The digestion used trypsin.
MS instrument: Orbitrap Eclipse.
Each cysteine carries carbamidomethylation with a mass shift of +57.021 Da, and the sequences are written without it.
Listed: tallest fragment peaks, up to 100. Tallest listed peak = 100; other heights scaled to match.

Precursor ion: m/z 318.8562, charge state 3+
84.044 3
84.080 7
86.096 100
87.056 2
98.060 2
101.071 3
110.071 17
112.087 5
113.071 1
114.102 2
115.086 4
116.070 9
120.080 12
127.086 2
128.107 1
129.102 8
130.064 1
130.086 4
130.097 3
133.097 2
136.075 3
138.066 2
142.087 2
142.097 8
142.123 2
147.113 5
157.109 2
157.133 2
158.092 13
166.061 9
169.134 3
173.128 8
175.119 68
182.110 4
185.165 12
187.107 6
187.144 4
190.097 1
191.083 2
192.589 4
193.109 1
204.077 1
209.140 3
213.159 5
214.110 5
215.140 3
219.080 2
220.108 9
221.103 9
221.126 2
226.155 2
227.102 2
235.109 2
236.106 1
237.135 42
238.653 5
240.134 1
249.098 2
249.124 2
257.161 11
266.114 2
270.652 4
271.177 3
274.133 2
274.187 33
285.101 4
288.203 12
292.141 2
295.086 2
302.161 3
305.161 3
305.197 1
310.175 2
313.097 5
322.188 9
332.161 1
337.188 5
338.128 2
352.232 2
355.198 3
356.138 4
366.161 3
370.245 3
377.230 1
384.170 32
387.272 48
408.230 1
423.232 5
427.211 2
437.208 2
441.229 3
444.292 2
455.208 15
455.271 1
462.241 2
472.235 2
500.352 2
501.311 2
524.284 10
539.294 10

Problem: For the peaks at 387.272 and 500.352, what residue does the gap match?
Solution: Observed difference: 113.080. Matching residue: leucine or isoleucine (L/I). Residue mass: 113.084.

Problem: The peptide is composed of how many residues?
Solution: 8 residues.

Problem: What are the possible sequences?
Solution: VHM[Oxidation]AIIVR - 99%

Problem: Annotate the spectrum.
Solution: imm(L/I) at 86.096; y1 at 175.119; y3 at 387.272; b2 at 237.135; y2 at 274.187; b3 at 384.170; imm(H) at 110.071; b4 at 455.208; y1-NH3 at 158.092; internal IV-CO at 185.165; y2-NH3 at 257.161; internal IV at 213.159; imm(R-NH3) at 112.087; internal HM[Oxidation] at 285.101; b3++ at 192.589; internal HM[Oxidation]A at 356.138; a2 at 209.140; b3-H2O at 366.161; y3-NH3 at 370.245; a4 at 427.211; internal M[Oxidation]A-CO at 191.083; internal M[Oxidation]A at 219.080; y4 at 500.352; y1-H2O at 157.109; internal M[Oxidation]AI at 332.161